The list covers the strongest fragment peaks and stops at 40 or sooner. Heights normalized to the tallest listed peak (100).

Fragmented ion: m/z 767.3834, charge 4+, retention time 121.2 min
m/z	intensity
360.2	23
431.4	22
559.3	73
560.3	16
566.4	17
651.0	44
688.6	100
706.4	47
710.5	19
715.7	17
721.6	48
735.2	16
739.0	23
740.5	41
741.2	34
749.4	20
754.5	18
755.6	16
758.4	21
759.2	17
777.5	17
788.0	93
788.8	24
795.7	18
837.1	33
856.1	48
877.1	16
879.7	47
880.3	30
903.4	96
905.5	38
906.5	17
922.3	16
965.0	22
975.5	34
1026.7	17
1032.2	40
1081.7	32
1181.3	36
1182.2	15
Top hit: NHGVIMPDANKENC[Propionamide]LNQLVGAAFGAAGQR (confidence 0.60) / something else (confidence 0.40)
Measured neutral mass: 3065.504 Da
Annotated peaks:
360.2,y3
431.4,y4
559.3,y6
706.4,y7
777.5,y8
905.5,y10
735.2,y21^3
749.4,b7
975.5,b17^2
651.0,b17^3
1032.2,b18^2
688.6,b18^3
1081.7,b19^2
721.6,b19^3
740.5,b20^3
1181.3,b22^2
788.0,b22^3
837.1,b23^3
856.1,b24^3
879.7,b25^3
903.4,b26^3
922.3,b27^3
965.0,b28^3
560.3,y6 M+1
906.5,y10 M+1

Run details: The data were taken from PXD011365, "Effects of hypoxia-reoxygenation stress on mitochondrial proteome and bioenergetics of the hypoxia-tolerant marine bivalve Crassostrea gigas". Biological source: Magallana gigas. Sample conditions: material: gill mitochondria; extract: phosphoprotein-enriched mitochondrial proteins. For digestion, trypsin was used. Spectra were acquired by CID fragmentation. Fragment m/z values are accurate only to about 0.5.